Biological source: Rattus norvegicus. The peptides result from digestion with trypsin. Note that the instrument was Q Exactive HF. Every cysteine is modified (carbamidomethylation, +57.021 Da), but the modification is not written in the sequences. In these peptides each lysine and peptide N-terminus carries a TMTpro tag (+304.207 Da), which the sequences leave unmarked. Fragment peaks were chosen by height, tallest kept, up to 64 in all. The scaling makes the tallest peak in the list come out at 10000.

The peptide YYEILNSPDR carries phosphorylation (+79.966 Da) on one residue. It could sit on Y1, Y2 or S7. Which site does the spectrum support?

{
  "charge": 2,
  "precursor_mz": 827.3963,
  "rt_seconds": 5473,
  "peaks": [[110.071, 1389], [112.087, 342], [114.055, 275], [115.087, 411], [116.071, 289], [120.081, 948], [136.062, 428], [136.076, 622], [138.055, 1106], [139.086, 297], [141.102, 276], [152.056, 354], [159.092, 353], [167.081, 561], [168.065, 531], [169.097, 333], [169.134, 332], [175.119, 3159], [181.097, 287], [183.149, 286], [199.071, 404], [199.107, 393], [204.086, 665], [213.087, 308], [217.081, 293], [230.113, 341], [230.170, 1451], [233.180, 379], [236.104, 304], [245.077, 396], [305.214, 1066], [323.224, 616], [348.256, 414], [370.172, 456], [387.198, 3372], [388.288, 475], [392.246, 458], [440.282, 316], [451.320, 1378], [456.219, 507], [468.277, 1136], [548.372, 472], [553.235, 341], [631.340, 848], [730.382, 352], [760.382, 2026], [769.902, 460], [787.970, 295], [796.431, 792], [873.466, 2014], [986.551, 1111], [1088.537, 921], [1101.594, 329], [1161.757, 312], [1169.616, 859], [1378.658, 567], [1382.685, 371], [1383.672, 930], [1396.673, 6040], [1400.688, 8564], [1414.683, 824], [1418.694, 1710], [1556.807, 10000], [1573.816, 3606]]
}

The site that agrees with b3 at 760.382, b4 at 873.466 and b5 at 986.551 is S7 and not Y2. The modification must be on S7, not on Y1, to fit b1 at 468.277, b3 at 760.382 and b4 at 873.466. The site turns out to be S7: YYEILNS[+79.9663]PDR.

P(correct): 0.99
Fragment ions: 112.087 is imm. R-NH3; 136.076 is imm. Y; 175.119 is y1; 305.214 is intact tag; 370.172 is y3-NH3; 387.198 is y3; 440.282 is a1; 456.219 is y4-H3PO4; 468.277 is b1; 631.340 is b2; 760.382 is b3; 796.431 is y7-H3PO4; 873.466 is b4; 986.551 is b5; 1088.537 is y9-H3PO4; 1169.616 is b7-H3PO4